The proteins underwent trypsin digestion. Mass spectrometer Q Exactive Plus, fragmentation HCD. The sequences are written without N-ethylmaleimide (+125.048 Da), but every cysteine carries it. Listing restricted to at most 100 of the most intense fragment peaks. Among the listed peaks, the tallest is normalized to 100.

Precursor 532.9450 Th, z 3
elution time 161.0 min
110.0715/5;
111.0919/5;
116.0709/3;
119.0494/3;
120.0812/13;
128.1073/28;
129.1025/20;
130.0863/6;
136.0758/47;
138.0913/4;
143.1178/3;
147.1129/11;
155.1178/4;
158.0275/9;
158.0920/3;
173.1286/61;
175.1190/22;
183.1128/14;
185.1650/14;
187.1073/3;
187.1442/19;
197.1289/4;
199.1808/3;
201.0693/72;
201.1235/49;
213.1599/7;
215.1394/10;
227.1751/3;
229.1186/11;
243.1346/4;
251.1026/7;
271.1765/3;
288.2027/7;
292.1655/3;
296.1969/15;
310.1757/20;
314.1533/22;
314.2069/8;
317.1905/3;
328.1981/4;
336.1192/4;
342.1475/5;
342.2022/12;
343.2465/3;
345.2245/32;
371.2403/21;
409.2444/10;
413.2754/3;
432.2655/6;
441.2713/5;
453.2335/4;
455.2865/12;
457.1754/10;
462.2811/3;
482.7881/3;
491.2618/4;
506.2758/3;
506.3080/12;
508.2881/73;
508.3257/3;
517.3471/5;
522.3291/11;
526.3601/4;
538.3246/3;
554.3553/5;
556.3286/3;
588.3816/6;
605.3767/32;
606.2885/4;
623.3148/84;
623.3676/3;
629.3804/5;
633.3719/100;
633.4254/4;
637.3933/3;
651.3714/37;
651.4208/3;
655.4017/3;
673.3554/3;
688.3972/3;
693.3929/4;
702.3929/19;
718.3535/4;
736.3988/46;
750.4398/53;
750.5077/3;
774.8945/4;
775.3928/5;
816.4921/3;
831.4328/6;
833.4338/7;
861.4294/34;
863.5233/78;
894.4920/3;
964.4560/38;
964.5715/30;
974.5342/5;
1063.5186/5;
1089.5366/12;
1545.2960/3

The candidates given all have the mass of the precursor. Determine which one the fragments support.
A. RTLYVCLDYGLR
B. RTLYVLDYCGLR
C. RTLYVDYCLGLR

A
Matching b and y ions: 13 for A, 8 for B and 8 for C.

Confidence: 0.99
What each peak is: y(1) = 175.1190, y(2) = 288.2027, y(3) = 345.2245, y(4) = 508.2881, y(5) = 623.3148, y(6) = 736.3988, y(7) = 964.4560, y(8) = 1063.5186, b(3) = 371.2403, b(5) = 633.3719, b(5)++ = 317.1905, b(6) = 861.4294, b(8) = 1089.5366, y(1)-NH3 = 158.0920, y(2)-NH3 = 271.1765, y(3)-NH3 = 328.1981, y(4)-NH3 = 491.2618, y(5)-NH3 = 606.2885, a(3) = 343.2465, a(5) = 605.3767, a(6) = 833.4338, internal DYG = 336.1192, internal CLD = 457.1754, immonium Y = 136.0758